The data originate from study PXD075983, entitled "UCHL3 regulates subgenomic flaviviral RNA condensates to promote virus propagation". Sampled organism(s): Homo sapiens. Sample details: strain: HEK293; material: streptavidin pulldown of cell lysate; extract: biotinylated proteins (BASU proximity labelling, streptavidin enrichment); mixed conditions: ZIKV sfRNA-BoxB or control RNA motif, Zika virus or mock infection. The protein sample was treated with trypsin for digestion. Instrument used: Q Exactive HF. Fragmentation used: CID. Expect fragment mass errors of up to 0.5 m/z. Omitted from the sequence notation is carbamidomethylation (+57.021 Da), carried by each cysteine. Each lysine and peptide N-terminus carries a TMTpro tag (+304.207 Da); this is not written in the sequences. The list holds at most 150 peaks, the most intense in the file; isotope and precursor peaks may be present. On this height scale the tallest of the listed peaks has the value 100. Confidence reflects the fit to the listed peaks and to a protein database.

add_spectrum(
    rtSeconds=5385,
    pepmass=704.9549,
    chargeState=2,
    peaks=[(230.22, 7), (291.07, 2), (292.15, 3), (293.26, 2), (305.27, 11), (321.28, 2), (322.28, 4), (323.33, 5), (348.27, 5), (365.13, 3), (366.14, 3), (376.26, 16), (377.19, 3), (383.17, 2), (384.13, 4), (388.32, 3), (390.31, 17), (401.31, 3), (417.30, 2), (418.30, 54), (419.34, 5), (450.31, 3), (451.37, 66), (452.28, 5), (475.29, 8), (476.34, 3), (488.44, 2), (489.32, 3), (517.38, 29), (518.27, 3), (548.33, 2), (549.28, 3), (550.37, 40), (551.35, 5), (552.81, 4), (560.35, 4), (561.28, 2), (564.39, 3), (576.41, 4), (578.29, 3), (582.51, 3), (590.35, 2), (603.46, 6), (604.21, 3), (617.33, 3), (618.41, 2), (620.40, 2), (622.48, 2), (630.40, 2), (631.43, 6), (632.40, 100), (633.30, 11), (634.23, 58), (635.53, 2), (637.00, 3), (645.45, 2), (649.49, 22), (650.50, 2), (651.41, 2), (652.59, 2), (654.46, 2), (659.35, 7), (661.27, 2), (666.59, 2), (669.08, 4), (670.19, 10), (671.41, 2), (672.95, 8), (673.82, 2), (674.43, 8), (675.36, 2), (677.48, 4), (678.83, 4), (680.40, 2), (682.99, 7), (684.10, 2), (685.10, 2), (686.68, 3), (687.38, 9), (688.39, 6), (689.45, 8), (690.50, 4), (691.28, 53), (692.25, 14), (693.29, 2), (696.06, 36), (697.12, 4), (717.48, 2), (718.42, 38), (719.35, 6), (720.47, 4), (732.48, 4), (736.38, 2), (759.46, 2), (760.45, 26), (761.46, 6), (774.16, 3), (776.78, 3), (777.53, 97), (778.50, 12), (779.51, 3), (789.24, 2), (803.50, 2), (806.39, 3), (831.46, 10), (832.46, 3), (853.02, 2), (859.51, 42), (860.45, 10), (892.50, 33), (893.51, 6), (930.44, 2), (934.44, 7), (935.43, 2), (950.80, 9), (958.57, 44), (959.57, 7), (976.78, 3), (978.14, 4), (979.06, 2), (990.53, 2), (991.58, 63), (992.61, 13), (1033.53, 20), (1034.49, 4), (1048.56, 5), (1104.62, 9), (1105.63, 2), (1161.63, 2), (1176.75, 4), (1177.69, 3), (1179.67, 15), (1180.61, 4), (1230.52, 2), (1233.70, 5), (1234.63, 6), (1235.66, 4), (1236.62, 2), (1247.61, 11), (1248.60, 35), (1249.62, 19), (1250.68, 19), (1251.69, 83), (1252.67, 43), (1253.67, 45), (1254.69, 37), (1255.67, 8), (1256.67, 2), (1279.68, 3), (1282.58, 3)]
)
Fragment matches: 451.37 = y1 +K, 550.37 = y2 +V, 649.49 = y3 +V, 777.53 = y5 +GA, 892.50 = y6 +D, 517.38 = b2 +VL, 632.40 = b3 +D, 689.45 = b4 +G, 760.45 = b5 +A, 859.51 = b6 +V, 958.57 = b7 +V, 631.43 = y3-H2O, 376.26 = a1, 489.32 = a2, 732.48 = a5, 696.06 = parent-H2O^2, 452.28 = y1 isotope, 518.27 = b2 isotope, 551.35 = y2 isotope, 633.30 = b3 isotope, 650.50 = y3 isotope, 690.50 = b4 isotope, 761.46 = b5 isotope, 778.50 = y5 isotope, 860.45 = b6 isotope, 893.51 = y6 isotope, 959.57 = b7 isotope
Candidate sequences:
* VLDGAVVK (confidence 55%)
* LVDGAVVK (confidence 40%)
Two adjacent residues could be the other way round.